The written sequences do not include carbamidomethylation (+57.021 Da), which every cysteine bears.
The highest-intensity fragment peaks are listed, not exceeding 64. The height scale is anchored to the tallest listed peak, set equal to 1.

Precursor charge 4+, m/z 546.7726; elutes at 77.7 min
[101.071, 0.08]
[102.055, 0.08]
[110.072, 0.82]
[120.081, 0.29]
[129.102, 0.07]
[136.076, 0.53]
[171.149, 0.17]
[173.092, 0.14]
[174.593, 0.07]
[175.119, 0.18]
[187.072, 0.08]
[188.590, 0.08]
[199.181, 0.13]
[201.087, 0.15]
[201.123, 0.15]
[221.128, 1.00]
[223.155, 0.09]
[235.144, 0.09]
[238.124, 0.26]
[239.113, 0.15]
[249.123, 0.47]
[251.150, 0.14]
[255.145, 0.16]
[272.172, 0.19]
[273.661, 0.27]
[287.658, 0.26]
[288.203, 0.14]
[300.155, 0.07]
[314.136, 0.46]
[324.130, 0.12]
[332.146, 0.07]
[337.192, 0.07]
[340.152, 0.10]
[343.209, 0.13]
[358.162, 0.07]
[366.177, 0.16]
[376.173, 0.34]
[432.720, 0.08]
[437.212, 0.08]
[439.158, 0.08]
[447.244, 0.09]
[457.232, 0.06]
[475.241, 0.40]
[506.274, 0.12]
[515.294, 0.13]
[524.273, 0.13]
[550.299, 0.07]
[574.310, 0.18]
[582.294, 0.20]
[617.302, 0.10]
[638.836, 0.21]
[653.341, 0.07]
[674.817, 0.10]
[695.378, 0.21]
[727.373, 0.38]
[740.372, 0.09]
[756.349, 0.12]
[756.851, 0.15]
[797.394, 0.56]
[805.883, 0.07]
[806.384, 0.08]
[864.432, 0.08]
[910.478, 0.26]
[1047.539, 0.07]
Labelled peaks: [(175.119, "y1"), (272.172, "y2"), (343.209, "y3"), (506.274, "y4"), (653.341, "y5"), (740.372, "y6"), (797.394, "y7"), (910.478, "y8"), (1047.539, "y9"), (524.273, "y9^2"), (617.302, "y11^2"), (674.817, "y12^2"), (756.349, "y13^2"), (805.883, "y14^2"), (239.113, "b2"), (376.173, "b3"), (188.590, "b3^2"), (475.241, "b4"), (238.124, "b4^2"), (574.310, "b5"), (287.658, "b5^2"), (337.192, "b6^2"), (255.145, "y2-NH3"), (358.162, "b3-H2O"), (457.232, "b4-H2O"), (447.244, "a4"), (187.072, "int(GE)"), (223.155, "int(HL-CO)"), (251.150, "int(HL)"), (324.130, "int(GEH)"), (437.212, "int(GEHL)"), (439.158, "int(DGEH)"), (102.055, "imm E"), (110.072, "imm H"), (120.081, "imm F"), (136.076, "imm Y"), (756.851, "y13^2 M+1"), (806.384, "y14^2 M+1")]
Potential peptides: {"HTHVVVYDGEHLGSFYAPR": 0.99}
Molecular formula: C100H142N28O28
Precursor error: +3.0 ppm
Share of listed intensity explained: 57%
Bond coverage: 16 of 18
From protein: Thiosulfate sulfurtransferase (TST, Q16762)
Position in protein: 93-111
Protein's organism: Homo sapiens
Residues whose order the peaks leave open: H1-T2, G9-E10

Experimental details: The sample derives from Homo sapiens. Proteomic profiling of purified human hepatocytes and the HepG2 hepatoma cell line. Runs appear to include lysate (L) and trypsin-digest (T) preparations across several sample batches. Experimental condition: method: Q Exactive, LC-MS/MS. Ions fragmented via HCD.